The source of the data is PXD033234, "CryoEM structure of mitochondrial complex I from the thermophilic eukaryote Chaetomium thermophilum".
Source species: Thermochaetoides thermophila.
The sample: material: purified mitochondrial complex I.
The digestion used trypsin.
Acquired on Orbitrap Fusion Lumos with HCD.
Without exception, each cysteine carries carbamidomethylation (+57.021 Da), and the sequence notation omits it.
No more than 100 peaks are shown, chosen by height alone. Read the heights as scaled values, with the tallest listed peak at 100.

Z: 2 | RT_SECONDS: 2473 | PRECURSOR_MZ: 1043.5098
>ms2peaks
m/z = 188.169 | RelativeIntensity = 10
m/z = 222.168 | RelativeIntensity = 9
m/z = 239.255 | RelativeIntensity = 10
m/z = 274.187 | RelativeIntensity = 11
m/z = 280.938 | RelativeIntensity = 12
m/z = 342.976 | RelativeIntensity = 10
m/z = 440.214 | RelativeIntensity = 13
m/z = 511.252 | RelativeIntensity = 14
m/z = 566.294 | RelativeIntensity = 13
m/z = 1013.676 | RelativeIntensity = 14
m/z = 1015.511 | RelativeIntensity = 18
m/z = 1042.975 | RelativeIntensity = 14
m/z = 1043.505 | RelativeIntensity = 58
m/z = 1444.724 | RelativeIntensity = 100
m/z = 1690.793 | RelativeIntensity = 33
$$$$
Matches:
1) APAGVDMPAAESSALSEVEVR: low, 60%
2) anything else: low, 40%
Measured neutral mass: 2085.005 Da
Annotated peaks: 274.187 -> y2 | 440.214 -> internal PAGVD | 511.252 -> b6 | 1043.505 -> prec 2+ | 1444.724 -> y14 | 1690.793 -> y16